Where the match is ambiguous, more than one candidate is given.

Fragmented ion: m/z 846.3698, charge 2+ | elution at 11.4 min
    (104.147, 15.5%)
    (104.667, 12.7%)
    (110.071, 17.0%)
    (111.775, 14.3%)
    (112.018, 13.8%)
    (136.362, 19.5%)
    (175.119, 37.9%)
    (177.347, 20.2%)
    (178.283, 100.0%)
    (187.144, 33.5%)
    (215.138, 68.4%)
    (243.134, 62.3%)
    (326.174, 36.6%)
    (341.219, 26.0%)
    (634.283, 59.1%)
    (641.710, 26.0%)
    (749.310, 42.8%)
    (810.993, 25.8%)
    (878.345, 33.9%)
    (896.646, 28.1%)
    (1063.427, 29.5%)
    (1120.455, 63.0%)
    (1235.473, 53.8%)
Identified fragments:
175.119	y1 +R
634.283	y6
749.310	y7 +D
878.345	y8 +E
1063.427	y10 +GQ
1120.455	y11 +G
1235.473	y12 +D
243.134	b2 +LE
326.174	b3-H2O
215.138	a2
Peptide matches:
  LETLDGGQEDGSEADR (0.99)
Chemical formula: C66H106N20O32 | Theoretical neutral mass: 1690.7282 Da | Explained intensity: 58% | Cleavages seen: 8 of 15 | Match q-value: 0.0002 | Protein match: Transient receptor potential cation channel subfamily V member 2 (TRPV2, Q9Y5S1) | Residues whose order the peaks leave open: L1-E2, T3-L4, G7-Q8, G11-D15

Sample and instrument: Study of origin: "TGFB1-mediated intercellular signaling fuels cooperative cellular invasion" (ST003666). organism=Homo sapiens. Sample conditions: material: conditioned medium; strain: leader subpopulation. The proteins were cleaved with trypsin. Run on Thermo Orbitrap Fusion Lumos Tribrid, fragmented with HCD.